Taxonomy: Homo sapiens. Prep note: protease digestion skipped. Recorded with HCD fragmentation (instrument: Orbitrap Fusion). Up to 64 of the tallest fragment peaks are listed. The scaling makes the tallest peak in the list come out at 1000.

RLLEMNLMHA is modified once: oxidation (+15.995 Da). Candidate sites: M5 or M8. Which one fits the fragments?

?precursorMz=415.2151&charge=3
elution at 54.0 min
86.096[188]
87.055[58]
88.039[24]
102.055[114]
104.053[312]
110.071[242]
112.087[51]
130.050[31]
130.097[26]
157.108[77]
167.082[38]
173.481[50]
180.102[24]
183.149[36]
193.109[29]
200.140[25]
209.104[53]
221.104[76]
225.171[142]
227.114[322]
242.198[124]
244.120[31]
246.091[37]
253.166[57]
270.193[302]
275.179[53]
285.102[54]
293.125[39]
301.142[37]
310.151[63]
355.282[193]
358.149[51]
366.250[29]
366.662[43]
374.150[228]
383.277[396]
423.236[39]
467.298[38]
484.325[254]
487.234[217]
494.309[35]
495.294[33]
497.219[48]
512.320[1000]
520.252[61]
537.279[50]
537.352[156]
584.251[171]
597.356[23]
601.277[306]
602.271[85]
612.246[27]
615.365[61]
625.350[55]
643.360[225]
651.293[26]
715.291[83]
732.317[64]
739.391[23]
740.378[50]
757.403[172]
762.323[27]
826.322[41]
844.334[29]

The observation of y3 at 374.150, y5 at 601.277 and b5 at 643.360 is consistent with M8 and inconsistent with M5. The modification sits at M8, so the peptide is RLLEMNLM[+15.9949]HA.

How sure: 99%
Annotated peaks: imm L/I 86.096; imm N 87.055; imm E 102.055; imm M 104.053; imm H 110.071; imm R-17 112.087; y2-18 209.104; y2 227.114; a2 242.198; y4(2+) 244.120; int MN 246.091; b2-17 253.166; b2 270.193; int M[+15.9949]H 285.102; y5(2+) 301.142; y3-64 310.151; a3 355.282; y6-17(2+) 358.149; b3-17 366.250; y6(2+) 366.662; y3 374.150; b3 383.277; y4-64 423.236; a4 484.325; y4 487.234; b4-18 494.309; b4-17 495.294; b4 512.320; y5-64 537.279; y5-17 584.251; y5 601.277; a5 615.365; b5-18 625.350; b5 643.360; y6-17 715.291; y6 732.317; b6-18 739.391; b6-17 740.378; b6 757.403; y7-17 844.334